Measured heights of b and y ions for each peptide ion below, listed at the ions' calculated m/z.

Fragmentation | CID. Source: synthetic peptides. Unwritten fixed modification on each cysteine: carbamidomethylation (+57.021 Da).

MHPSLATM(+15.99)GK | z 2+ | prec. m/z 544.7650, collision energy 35
204.13 ... 2 (y2)
262.13 ... 3 (y5^2)
269.11 ... 523 (b2)
283.64 ... 2 (b5^2)
319.16 ... 1 (b6^2)
351.17 ... 7 (y3)
362.19 ... 1 (y7^2)
366.16 ... 7 (b3)
369.68 ... 2 (b7^2)
410.72 ... 15 (y8^2)
452.22 ... 12 (y4)
453.19 ... 7 (b4)
471.71 ... 3 (b9^2)
479.24 ... 32 (y9^2)
523.25 ... 18 (y5)
566.28 ... 5 (b5)
636.34 ... 6 (y6)
637.31 ... 10 (b6)
723.37 ... 16 (y7)
738.36 ... 4 (b7)
820.42 ... 999 (y8)
885.40 ... 3 (b8)
942.42 ... 3 (b9)
957.48 ... 3 (y9)

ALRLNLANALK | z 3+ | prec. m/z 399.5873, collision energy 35
147.11 ... 51 (y1)
166.12 ... 2 (y3^2)
171.12 ... 15 (b3^2)
185.13 ... 106 (b2)
223.14 ... 43 (y4^2)
258.66 ... 64 (y5^2)
260.20 ... 60 (y2)
284.68 ... 151 (b5^2)
315.20 ... 153 (y6^2)
331.23 ... 81 (y3)
341.22 ... 536 (b6^2)
341.23 ... 536 (b3)
372.22 ... 76 (y7^2)
376.74 ... 407 (b7^2)
433.76 ... 50 (b8^2)
445.28 ... 999 (y4)
454.31 ... 44 (b4)
469.28 ... 76 (b9^2)
506.82 ... 888 (y9^2)
516.31 ... 739 (y5)
525.82 ... 55 (b10^2)
563.36 ... 185 (y10^2)
568.36 ... 208 (b5)
629.40 ... 139 (y6)
681.44 ... 139 (b6)
743.44 ... 12 (y7)
752.48 ... 12 (b7)
856.53 ... 1 (y8)
866.52 ... 2 (b8)
937.56 ... 8 (b9)

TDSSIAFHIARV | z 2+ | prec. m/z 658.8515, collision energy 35
217.08 ... 58 (b2)
274.19 ... 57 (y2)
304.11 ... 38 (b3)
345.22 ... 186 (y3)
371.72 ... 25 (y6^2)
391.15 ... 34 (b4)
407.24 ... 48 (y7^2)
430.20 ... 2 (b8^2)
458.31 ... 313 (y4)
463.78 ... 85 (y8^2)
504.23 ... 47 (b5)
507.30 ... 98 (y9^2)
522.26 ... 17 (b10^2)
550.81 ... 624 (y10^2)
575.27 ... 35 (b6)
595.37 ... 605 (y5)
600.31 ... 640 (b11^2)
608.33 ... 82 (y11^2)
722.34 ... 33 (b7)
742.44 ... 643 (y6)
813.47 ... 999 (y7)
859.39 ... 152 (b8)
926.56 ... 144 (y8)
972.48 ... 153 (b9)
1013.59 ... 70 (y9)
1043.52 ... 87 (b10)
1100.62 ... 81 (y10)
1199.62 ... 5 (b11)
1215.65 ... 4 (y11)

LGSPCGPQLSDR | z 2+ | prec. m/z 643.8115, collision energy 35
175.12 ... 1 (y1)
258.14 ... 20 (b3)
290.15 ... 10 (y2)
355.20 ... 5 (b4)
358.19 ... 5 (y6^2)
377.18 ... 50 (y3)
386.70 ... 6 (y7^2)
466.72 ... 28 (y8^2)
490.26 ... 31 (y4)
515.23 ... 999 (b5)
515.24 ... 999 (y9^2)
558.76 ... 269 (y10^2)
572.25 ... 19 (b6)
587.27 ... 24 (y11^2)
618.32 ... 4 (y5)
669.30 ... 2 (b7)
715.37 ... 58 (y6)
772.39 ... 173 (y7)
797.36 ... 11 (b8)
910.45 ... 28 (b9)
932.43 ... 34 (y8)
997.48 ... 6 (b10)
1029.48 ... 65 (y9)
1112.50 ... 19 (b11)
1116.51 ... 4 (y10)
1173.53 ... 6 (y11)

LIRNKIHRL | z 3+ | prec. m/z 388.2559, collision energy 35
132.10 ... 7 (y1)
192.14 ... 1 (b3^2)
213.13 ... 158 (y3^2)
227.18 ... 24 (b2)
249.16 ... 3 (b4^2)
269.68 ... 314 (y4^2)
288.20 ... 57 (y2)
313.21 ... 87 (b5^2)
333.72 ... 32 (y5^2)
369.75 ... 596 (b6^2)
425.26 ... 999 (y3)
438.28 ... 83 (b7^2)
468.80 ... 292 (y7^2)
497.32 ... 38 (b4)
516.33 ... 43 (b8^2)
525.34 ... 559 (y8^2)
538.35 ... 186 (y4)
625.41 ... 298 (b5)
666.44 ... 3 (y5)
738.50 ... 17 (b6)
780.48 ... 2 (y6)
875.56 ... 1 (b7)

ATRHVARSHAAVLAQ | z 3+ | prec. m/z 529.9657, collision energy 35
165.10 ... 1 (b3^2)
173.09 ... 1 (b2)
218.11 ... 45 (y2)
233.63 ... 1 (b4^2)
283.16 ... 1 (b5^2)
318.68 ... 1 (b6^2)
329.19 ... 1 (b3)
331.20 ... 18 (y3)
355.20 ... 2 (y7^2)
430.27 ... 8 (y4)
440.25 ... 1 (b8^2)
466.25 ... 3 (b4)
476.77 ... 1 (y9^2)
501.30 ... 3 (y5)
508.78 ... 20 (b9^2)
512.29 ... 6 (y10^2)
544.30 ... 12 (b10^2)
561.82 ... 1 (y11^2)
572.34 ... 3 (y6)
579.82 ... 30 (b11^2)
629.35 ... 292 (b12^2)
630.35 ... 31 (y12^2)
685.89 ... 302 (b13^2)
708.40 ... 4 (y13^2)
709.40 ... 1 (y7)
721.41 ... 999 (b14^2)
758.93 ... 1 (y14^2)
792.46 ... 1 (b7)
796.43 ... 1 (y8)
879.49 ... 1 (b8)
952.53 ... 1 (y9)
1023.57 ... 1 (y10)
1122.64 ... 1 (y11)

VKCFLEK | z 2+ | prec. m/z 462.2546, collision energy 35
147.11 ... 32 (y1)
228.17 ... 115 (b2)
276.16 ... 28 (y2)
348.67 ... 2 (y5^2)
388.20 ... 38 (b3)
389.20 ... 26 (b6^2)
389.24 ... 26 (y3)
412.72 ... 297 (y6^2)
535.27 ... 11 (b4)
536.31 ... 77 (y4)
648.35 ... 34 (b5)
696.34 ... 999 (y5)
777.40 ... 100 (b6)
824.43 ... 57 (y6)

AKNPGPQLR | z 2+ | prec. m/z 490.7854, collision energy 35
175.12 ... 16 (y1)
200.14 ... 246 (b2)
206.12 ... 1 (b4^2)
257.16 ... 2 (y4^2)
283.16 ... 16 (b6^2)
285.67 ... 19 (y5^2)
288.20 ... 8 (y2)
314.18 ... 255 (b3)
334.20 ... 80 (y6^2)
347.19 ... 2 (b7^2)
391.22 ... 126 (y7^2)
411.24 ... 8 (b4)
416.26 ... 35 (y3)
455.27 ... 52 (y8^2)
468.26 ... 90 (b5)
513.31 ... 50 (y4)
565.31 ... 5 (b6)
570.34 ... 69 (y5)
667.39 ... 999 (y6)
693.37 ... 8 (b7)
781.43 ... 532 (y7)
806.45 ... 18 (b8)

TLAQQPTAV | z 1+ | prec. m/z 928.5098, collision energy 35
286.18 ... 9 (b3)
290.17 ... 3 (y3)
387.22 ... 291 (y4)
414.23 ... 68 (b4)
515.28 ... 137 (y5)
542.29 ... 707 (b5)
639.35 ... 40 (b6)
643.34 ... 89 (y6)
714.38 ... 138 (y7)
740.39 ... 124 (b7)
811.43 ... 999 (b8)
827.46 ... 4 (y8)

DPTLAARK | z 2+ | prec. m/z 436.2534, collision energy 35
147.11 ... 8 (y1)
213.09 ... 257 (b2)
223.15 ... 48 (y4^2)
303.21 ... 127 (y2)
314.13 ... 1 (b3)
330.21 ... 40 (y6^2)
374.25 ... 1 (y3)
378.74 ... 6 (y7^2)
427.22 ... 158 (b4)
445.29 ... 4 (y4)
498.26 ... 2 (b5)
558.37 ... 7 (y5)
569.29 ... 27 (b6)
659.42 ... 999 (y6)
725.39 ... 7 (b7)
756.47 ... 1 (y7)

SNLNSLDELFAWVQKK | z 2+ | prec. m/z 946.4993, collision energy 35
275.21 ... 32 (y2)
315.17 ... 71 (b3)
403.27 ... 136 (y3)
429.21 ... 53 (b4)
502.33 ... 422 (y4)
510.31 ... 7 (y8^2)
516.24 ... 82 (b5)
574.83 ... 18 (y9^2)
629.33 ... 77 (b6)
632.34 ... 58 (y10^2)
688.41 ... 736 (y5)
732.40 ... 184 (y12^2)
744.35 ... 128 (b7)
759.45 ... 802 (y6)
789.42 ... 546 (y13^2)
845.96 ... 754 (y14^2)
873.39 ... 209 (b8)
873.45 ... 209 (b15^2)
902.98 ... 75 (y15^2)
906.52 ... 999 (y7)
986.48 ... 144 (b9)
1019.60 ... 476 (y8)
1133.55 ... 125 (b10)
1148.65 ... 860 (y9)
1204.58 ... 168 (b11)
1263.67 ... 879 (y10)
1376.76 ... 362 (y11)
1390.66 ... 148 (b12)
1463.79 ... 393 (y12)
1489.73 ... 126 (b13)
1577.83 ... 168 (y13)
1617.79 ... 49 (b14)
1690.92 ... 16 (y14)
1745.89 ... 32 (b15)

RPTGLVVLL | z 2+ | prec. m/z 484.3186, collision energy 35
245.19 ... 186 (y2)
254.16 ... 14 (b2)
263.16 ... 1 (b5^2)
312.70 ... 10 (b6^2)
344.25 ... 34 (y3)
355.21 ... 3 (b3)
362.23 ... 300 (b7^2)
412.23 ... 1 (b4)
418.77 ... 999 (b8^2)
443.32 ... 12 (y4)
525.31 ... 20 (b5)
556.41 ... 1 (y5)
613.43 ... 1 (y6)
624.38 ... 124 (b6)
714.48 ... 8 (y7)
723.45 ... 554 (b7)
811.53 ... 1 (y8)
836.54 ... 180 (b8)